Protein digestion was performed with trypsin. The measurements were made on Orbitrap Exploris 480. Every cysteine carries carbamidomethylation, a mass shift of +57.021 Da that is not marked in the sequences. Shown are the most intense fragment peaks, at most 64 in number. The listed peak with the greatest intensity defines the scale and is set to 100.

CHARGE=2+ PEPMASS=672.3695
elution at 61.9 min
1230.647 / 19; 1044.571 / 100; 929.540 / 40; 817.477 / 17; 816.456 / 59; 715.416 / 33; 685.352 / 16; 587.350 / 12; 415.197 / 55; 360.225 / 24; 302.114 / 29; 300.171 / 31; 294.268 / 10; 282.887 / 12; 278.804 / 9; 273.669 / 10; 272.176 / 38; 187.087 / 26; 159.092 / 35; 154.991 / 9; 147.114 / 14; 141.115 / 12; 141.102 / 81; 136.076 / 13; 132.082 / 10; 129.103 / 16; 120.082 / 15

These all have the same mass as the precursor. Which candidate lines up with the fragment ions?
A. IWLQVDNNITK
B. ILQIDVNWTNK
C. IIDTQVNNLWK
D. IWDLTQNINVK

Pick D, IWDLTQNINVK.

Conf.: very high
Peak annotations: {"129.10": "y1-H2O", "147.11": "y1", "159.09": "imm W", "272.18": "a2", "300.17": "b2", "302.11": "internal WD", "360.23": "y3", "415.20": "b3", "587.35": "y5", "715.42": "y6", "816.46": "y7", "929.54": "y8", "1044.57": "y9", "1230.65": "y10"}